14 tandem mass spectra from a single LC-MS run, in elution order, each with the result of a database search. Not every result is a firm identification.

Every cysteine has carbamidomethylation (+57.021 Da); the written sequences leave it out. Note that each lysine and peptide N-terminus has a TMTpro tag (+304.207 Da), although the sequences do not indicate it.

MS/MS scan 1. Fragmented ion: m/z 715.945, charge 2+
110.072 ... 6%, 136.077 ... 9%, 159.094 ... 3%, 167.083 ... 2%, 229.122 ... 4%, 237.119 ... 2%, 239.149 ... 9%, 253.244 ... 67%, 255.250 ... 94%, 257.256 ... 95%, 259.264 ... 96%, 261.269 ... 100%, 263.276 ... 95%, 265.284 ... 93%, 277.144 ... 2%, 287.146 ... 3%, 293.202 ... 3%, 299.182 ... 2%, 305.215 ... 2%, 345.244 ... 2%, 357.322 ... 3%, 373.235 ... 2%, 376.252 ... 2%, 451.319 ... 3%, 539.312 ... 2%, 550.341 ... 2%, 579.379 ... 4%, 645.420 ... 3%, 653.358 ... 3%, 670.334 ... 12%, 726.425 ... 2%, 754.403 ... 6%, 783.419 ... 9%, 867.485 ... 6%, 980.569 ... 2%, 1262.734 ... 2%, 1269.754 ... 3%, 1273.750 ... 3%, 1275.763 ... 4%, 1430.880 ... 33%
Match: AYNTLIK
Confidence: fairly high
Calculated mass: 1429.8790 Da
Order not shown by the fragments: none
Fragment assignments:
prec 1430.880
immonium Y 136.077
b4 754.403
b5 867.485
y1 451.319
b3 653.358
b2 539.312
b6 980.569
cleaved tag 305.215
b1 376.252

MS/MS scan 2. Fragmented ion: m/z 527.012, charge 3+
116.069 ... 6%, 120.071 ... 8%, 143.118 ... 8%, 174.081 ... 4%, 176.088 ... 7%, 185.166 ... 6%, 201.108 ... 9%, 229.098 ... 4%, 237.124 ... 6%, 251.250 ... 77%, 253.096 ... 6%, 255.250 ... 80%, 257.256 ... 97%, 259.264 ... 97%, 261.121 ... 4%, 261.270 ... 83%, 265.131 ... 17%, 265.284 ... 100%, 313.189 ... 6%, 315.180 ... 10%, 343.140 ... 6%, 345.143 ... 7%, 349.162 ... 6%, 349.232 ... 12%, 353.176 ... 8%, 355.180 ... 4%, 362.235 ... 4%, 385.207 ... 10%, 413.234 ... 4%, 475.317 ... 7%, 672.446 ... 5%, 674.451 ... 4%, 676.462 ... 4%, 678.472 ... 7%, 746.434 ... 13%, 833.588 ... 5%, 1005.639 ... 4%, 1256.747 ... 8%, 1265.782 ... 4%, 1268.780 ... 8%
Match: GLVGDIIKR
Confidence: fairly high
Calculated mass: 1578.0114 Da
Order not shown by the fragments: G4-D5, I6-R9
Fragment assignments:
b5 746.434
b2 475.317
y4 833.588
b1 362.235
y6 1005.639

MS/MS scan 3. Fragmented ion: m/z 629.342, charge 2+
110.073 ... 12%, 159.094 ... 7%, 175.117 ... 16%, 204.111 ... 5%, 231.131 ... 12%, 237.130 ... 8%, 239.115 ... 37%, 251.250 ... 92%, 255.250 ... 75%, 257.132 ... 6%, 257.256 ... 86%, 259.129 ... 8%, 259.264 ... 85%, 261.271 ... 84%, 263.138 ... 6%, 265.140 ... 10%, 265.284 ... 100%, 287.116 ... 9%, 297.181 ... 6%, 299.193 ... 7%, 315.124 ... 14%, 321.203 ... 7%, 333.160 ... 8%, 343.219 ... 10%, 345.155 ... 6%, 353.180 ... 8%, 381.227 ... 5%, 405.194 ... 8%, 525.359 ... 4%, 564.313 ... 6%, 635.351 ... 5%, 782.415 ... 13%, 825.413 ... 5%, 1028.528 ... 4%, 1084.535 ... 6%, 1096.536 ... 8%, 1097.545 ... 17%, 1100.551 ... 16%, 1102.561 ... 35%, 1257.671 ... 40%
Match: QMAFMLGR
Confidence: fairly high
Calculated mass: 1256.6694 Da
Order not shown by the fragments: M5-G7
Fragment assignments:
prec 1257.671
y1 175.117
b4 782.415
b2 564.313
b3 635.351
y7 825.413

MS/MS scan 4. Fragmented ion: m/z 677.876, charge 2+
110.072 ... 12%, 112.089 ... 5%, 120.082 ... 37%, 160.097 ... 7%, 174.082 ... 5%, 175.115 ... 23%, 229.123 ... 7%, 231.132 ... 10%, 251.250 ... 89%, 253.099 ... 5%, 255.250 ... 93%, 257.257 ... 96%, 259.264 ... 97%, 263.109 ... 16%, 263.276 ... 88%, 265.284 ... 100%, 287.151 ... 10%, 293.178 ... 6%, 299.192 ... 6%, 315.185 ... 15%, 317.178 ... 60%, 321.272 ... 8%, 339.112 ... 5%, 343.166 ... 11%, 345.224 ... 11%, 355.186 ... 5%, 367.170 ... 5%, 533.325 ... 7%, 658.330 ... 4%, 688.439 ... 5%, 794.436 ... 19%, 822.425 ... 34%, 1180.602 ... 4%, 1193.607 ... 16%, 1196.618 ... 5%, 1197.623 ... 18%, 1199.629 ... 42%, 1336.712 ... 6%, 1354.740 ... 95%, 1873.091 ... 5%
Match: LDFNWVTR
Confidence: fairly high
Calculated mass: 1353.7366 Da
Order not shown by the fragments: L1-D2, F3-N4, W5-R8
Fragment assignments:
prec 1354.740
immonium F 120.082
y6 822.425
b4 794.436
b2 533.325
y5-NH3 658.330

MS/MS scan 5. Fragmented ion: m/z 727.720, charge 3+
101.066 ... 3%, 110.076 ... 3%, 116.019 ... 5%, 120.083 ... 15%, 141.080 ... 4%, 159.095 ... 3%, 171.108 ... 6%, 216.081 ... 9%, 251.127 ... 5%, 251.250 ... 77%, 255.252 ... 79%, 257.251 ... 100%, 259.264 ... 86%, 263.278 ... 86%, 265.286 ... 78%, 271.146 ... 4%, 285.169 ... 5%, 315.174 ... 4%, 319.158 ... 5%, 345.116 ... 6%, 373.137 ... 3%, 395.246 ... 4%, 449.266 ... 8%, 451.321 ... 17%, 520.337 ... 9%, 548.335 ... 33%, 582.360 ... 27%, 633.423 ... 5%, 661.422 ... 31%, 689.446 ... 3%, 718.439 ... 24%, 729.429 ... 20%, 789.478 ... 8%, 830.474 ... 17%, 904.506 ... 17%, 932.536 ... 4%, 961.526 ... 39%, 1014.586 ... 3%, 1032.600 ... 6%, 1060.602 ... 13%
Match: SGVLGADGVCMTFMK
Confidence: high
Calculated mass: 2180.1289 Da
Order not shown by the fragments: S1-G2, C10-M11
Fragment assignments:
b8 961.526
b3 548.335
b4 661.422
y2 582.360
b5 718.439
y3 729.429
y1 451.321
y4 830.474
b7 904.506
immonium F 120.083
b9 1060.602
a3 520.337
b6 789.478
b2 449.266
a9 1032.600
a4 633.423

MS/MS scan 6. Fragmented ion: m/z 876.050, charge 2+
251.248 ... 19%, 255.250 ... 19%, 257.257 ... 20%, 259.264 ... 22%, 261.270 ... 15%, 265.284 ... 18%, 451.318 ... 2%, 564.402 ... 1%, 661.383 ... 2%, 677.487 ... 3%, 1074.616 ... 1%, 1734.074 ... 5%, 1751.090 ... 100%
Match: QLDLNSVLLK
Confidence: fairly high
Calculated mass: 1750.0850 Da
Order not shown by the fragments: Q1-D3, L4-V7
Fragment assignments:
prec 1751.090
y3 677.487
y1 451.318
b3 661.383
b7 1074.616
y2 564.402

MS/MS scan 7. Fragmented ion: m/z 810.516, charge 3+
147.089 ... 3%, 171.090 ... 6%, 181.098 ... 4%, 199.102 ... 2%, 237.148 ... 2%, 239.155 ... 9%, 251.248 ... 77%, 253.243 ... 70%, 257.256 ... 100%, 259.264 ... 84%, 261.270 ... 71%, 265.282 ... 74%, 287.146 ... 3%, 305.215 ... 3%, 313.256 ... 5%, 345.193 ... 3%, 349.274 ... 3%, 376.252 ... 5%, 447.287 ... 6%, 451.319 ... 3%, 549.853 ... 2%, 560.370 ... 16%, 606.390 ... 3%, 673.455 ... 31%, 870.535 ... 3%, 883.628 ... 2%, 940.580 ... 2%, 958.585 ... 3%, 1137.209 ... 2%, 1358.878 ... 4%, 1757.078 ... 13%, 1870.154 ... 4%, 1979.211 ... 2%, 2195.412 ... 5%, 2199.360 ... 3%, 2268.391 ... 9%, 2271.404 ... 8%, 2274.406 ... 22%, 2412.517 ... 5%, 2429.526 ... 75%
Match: AAILPTSIFLTNKK
Confidence: fairly high
Calculated mass: 2428.5239 Da
Order not shown by the fragments: P5-S7, I8-L10, T11-N12
Fragment assignments:
prec 2429.526
b4 673.455
b3 560.370
y10 1757.078
b2 447.287
b1 376.252
y11 1870.154
y1 451.319
cleaved tag 305.215
b7 958.585
y10-NH3++ 870.535
y2 883.628
b13 1979.211
y4++ 549.853
b7-H2O 940.580

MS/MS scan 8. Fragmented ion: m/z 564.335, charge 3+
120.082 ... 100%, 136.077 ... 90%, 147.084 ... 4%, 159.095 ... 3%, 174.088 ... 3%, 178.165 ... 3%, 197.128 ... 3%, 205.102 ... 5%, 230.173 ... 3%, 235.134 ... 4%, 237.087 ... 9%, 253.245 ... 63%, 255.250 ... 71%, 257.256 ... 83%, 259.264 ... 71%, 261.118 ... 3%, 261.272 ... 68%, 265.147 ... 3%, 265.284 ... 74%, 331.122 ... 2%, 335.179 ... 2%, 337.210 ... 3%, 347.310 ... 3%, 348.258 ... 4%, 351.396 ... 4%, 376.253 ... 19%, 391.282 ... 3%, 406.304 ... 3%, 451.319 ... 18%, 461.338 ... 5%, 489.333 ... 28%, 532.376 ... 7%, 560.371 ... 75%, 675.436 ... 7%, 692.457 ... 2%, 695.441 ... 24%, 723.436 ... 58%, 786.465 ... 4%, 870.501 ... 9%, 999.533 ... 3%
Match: ALAYFEQLK
Confidence: high
Calculated mass: 1689.9951 Da
Order not shown by the fragments: Q7-L8
Fragment assignments:
immonium F 120.082
immonium Y 136.077
b3 560.371
b4 723.436
b2 489.333
a4 695.441
b1 376.253
y1 451.319
b5 870.501
a3 532.376
y3-NH3 675.436
a2 461.338
a1 348.258
b6 999.533
y3 692.457

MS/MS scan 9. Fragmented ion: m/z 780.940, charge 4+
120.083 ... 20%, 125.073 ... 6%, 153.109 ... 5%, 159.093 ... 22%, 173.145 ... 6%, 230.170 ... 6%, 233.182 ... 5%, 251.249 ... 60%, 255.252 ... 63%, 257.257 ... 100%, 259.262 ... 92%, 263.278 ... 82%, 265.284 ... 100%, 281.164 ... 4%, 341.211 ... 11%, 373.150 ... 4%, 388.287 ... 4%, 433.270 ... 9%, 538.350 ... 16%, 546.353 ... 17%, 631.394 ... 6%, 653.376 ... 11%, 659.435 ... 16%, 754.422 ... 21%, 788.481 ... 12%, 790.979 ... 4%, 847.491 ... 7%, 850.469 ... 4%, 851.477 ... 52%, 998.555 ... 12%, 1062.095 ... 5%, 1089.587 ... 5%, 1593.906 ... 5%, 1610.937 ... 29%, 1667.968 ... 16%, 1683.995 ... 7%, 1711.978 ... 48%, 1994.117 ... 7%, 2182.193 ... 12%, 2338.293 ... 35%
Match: QLLEQFDKTPWQFPTDSK
Confidence: high
Calculated mass: 3119.7113 Da
Order not shown by the fragments: Q5-K8, P10-Q12, S17-K18
Fragment assignments:
y5 851.477
b9 1711.978
b8 1610.937
immonium W 159.093
y4 754.422
immonium F 120.083
b2 546.353
b3 659.435
y2 538.350
y6 998.555
b4 788.481
y3 653.376
b1 433.270
b9-H2O++ 847.491
a9 1683.995
b8-NH3 1593.906
b12++ 1062.095

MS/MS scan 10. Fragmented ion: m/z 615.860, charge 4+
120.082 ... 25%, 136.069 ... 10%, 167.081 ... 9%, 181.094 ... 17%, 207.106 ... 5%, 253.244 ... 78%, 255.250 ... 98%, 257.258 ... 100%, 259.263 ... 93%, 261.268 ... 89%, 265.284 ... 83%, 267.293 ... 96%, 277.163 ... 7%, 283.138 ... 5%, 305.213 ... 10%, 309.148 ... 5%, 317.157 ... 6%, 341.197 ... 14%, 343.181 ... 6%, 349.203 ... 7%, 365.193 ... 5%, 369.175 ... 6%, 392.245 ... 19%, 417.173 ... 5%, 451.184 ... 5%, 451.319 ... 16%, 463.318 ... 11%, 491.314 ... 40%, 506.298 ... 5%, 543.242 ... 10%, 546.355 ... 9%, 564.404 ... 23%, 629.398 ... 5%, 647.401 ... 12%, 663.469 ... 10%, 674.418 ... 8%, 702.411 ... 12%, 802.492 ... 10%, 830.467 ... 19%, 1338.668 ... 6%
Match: SVPNQPTTNEILQAVLK
Confidence: fairly high
Calculated mass: 2459.4245 Da
Order not shown by the fragments: P3-N4, P6-A14
Fragment assignments:
b2 491.314
y2 564.404
b5 830.467
b1 392.245
y1 451.319
b4 702.411
a2 463.318
y3 663.469
cleaved tag 305.213
a4 674.418

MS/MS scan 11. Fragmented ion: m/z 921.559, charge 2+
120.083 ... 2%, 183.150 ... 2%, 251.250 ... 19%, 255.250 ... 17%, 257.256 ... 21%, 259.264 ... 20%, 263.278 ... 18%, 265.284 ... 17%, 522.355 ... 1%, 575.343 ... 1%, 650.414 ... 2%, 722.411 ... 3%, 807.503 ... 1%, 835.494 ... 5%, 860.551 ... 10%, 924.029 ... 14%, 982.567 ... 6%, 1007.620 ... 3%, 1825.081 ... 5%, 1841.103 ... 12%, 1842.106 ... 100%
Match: GVNFLFPIQAK
Confidence: fairly high
Calculated mass: 1841.1060 Da
Order not shown by the fragments: G1-N3, P7-I8, A10-K11
Fragment assignments:
prec 1842.106
y5 860.551
b6 982.567
b5 835.494
b4 722.411
y6 1007.620
immonium F 120.083
y3 650.414
y2 522.355
a5 807.503
b3 575.343

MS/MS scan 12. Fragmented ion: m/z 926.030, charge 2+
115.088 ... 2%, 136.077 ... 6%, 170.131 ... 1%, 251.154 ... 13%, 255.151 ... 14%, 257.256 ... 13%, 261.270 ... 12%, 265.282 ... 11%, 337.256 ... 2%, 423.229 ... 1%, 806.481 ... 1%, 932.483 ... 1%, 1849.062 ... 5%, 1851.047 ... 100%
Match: MGIYYIPVLGPAPR
Confidence: low
Fragment assignments:
prec 1851.047
immonium Y 136.077
y8 806.481
y4-NH3 423.229
b5 932.483

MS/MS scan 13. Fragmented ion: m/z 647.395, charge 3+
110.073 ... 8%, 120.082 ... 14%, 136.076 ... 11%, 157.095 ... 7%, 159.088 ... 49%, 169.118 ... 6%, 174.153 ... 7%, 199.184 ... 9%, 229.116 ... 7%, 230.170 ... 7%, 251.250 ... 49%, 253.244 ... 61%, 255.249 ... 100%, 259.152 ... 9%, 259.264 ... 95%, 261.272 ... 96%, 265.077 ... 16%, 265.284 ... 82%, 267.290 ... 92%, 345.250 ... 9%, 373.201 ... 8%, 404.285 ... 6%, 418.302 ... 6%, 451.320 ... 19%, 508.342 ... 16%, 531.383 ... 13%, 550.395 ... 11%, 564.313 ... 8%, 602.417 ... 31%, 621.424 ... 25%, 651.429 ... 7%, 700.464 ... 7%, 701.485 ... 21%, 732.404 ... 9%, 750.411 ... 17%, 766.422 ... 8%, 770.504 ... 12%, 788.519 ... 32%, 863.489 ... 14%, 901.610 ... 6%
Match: LLAVSLLDCTVK
Confidence: high
Calculated mass: 1939.1673 Da
Order not shown by the fragments: L7-C9
Fragment assignments:
b5 788.519
b3 602.417
b4 701.485
y1 451.320
b2 531.383
b5-H2O 770.504
y2 550.395
y3 651.429
b6 901.610
b1 418.302

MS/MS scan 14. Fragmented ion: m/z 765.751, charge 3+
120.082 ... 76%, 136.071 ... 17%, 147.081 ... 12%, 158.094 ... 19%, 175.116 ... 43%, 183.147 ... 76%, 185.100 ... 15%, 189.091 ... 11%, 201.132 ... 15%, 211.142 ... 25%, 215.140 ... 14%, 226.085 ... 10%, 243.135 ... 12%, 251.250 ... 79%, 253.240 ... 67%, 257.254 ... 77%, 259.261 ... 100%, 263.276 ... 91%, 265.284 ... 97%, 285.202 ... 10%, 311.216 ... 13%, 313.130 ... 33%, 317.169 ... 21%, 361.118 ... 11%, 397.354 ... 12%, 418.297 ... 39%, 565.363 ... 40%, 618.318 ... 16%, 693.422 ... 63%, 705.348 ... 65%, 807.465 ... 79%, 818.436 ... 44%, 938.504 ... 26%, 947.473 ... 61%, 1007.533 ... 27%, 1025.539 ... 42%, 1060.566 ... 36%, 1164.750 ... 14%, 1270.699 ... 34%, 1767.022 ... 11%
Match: IFQNMSPLLELSSENLR
Confidence: high
Calculated mass: 2294.2265 Da
Order not shown by the fragments: P7-L8, S13-L16
Fragment assignments:
b4 807.465
immonium F 120.082
internal PL-CO 183.147
y6 705.348
b3 693.422
y8 947.473
y7 818.436
y1 175.116
b6 1025.539
b2 565.363
b1 418.297
y9 1060.566
y11 1270.699
b6-H2O 1007.533
b5 938.504
internal PL 211.142
y1-NH3 158.094
y5 618.318
internal LE-CO 215.140
internal LE 243.135

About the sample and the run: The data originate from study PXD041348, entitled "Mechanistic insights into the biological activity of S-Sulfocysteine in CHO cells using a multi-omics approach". The sample under study is from Cricetulus griseus. Experimental condition: run type: fraction series; strain: CHO-K1 GS; material: cells; extract: tryptic peptides, high pH reversed-phase fraction; fraction: fraction 4. Proteolysis was carried out with trypsin. Tandem mass spectra were obtained on timsTOF Pro.